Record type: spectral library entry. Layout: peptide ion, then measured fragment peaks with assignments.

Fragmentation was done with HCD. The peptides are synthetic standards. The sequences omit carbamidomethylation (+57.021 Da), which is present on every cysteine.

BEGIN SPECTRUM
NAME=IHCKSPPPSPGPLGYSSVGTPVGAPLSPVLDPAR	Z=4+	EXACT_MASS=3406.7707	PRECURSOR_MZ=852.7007
#ProductMz|Rel. Int. (%)|assignment
110.071|7|H immonium
120.081|3|
129.102|4|int VG-CO
136.076|7|Y immonium
155.081|3|int PG
157.097|4|int VG
166.061|6|
169.098|4|int AP
169.134|25|int PV-CO
175.119|12|y(1)
183.149|23|int PL-CO
185.092|5|int SP
197.129|14|int PV
201.123|3|int LS
211.144|15|int PL
223.156|3|a(2)
226.118|4|int GAP
234.123|5|
251.150|18|b(2)
254.150|19|int PVG
280.165|5|int TPV-H2O
282.145|3|int SPP
297.192|7|
298.176|15|int TPV
325.188|10|int GPLG
326.183|9|y(3)-NH3
337.227|4|
343.209|100|y(3)
365.220|4|int PGPL
379.198|5|int SPPP
384.225|6|y(7)++
411.180|11|b(3)
422.242|4|int PGPLG
425.238|5|int PVLD
458.237|6|y(4)
532.811|4|y(10)++
539.277|5|b(4)
557.311|4|
571.322|11|y(5)
579.788|4|b(11)++
585.305|4|int PGPLGY
590.288|4|
626.309|12|b(5)
670.390|7|y(6)
684.862|4|b(13)++
685.363|4|b(13)++ M+1
713.371|8|b(14)++
723.355|4|b(6)
767.442|39|y(7)
794.899|4|b(15)++
830.427|3|
854.475|22|y(8)
856.466|3|
872.928|4|b(17)-H2O++
873.428|6|b(17)-NH3++
960.483|3|
967.563|6|y(9)
986.496|4|b(9)-H2O
1001.499|5|b(20)-H2O++
1004.501|6|b(9)
1010.506|4|b(20)++
1064.610|35|y(10)
1192.668|10|y(12)
1388.799|5|y(14)
END SPECTRUM
Probability: 0.99